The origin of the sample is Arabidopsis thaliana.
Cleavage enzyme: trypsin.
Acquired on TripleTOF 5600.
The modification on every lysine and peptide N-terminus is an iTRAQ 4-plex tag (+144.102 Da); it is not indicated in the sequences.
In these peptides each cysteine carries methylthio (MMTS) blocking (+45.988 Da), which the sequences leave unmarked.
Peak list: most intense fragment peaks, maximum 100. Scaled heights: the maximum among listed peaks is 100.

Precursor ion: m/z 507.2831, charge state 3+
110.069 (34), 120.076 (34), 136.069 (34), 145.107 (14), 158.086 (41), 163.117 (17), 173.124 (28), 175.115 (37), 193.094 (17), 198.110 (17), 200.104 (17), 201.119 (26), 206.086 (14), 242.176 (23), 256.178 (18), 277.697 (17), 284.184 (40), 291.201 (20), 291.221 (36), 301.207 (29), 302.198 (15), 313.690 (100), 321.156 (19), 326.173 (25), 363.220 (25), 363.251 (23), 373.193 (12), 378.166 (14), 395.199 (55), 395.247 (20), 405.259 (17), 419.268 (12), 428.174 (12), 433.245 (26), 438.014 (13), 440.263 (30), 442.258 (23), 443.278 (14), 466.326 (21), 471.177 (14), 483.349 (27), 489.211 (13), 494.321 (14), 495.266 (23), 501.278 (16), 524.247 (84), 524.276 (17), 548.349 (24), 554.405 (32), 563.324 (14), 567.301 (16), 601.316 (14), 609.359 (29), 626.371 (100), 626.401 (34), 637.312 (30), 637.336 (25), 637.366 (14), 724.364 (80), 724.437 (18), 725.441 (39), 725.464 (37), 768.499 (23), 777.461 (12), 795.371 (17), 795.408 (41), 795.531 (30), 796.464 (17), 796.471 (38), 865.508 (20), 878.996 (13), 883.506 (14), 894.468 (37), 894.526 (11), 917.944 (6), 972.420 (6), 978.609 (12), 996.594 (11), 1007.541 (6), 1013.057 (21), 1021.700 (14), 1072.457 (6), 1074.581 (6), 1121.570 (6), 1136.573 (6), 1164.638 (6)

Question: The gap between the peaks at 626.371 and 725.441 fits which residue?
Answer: A difference of 99.070 is observed; it matches valine (V), residue mass 99.068.

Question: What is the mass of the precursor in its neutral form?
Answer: It is 1518.827 Da, since (m/z − 1.00728) × 3 gives that value.

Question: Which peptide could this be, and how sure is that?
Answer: RPLDVASLEGYR
Reliability: 99%
Lower-ranked matches: none

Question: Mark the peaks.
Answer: {"b4++": 313.690, "b4+": 626.371, "y4+": 524.247, "y6+": 724.364, "y3+": 395.199, "y7+": 795.408, "b5+": 725.441, "b6+": 796.471, "y8+": 894.468, "b4-NH3+": 609.359, "b1+": 301.207, "a3+": 483.349, "int. PLD": 326.173, "y5+": 637.336, "b5++": 363.220, "b7++": 442.258, "b7-H2O+": 865.508, "y2-NH3+": 321.156, "b3++": 256.178, "p-H2O+++": 501.278, "b3-NH3+": 494.321, "y11-H2O++": 601.316, "b9++": 563.324, "b7+": 883.506, "b8+": 996.594, "b10-H2O+": 1164.638}

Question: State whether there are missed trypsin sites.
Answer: Missed sites: 0.

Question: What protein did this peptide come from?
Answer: Mitochondrial substrate carrier family protein (AXX17_At4g17380, A0A178V574), residues 214 to 225 (other genes whose proteins hold it: 3).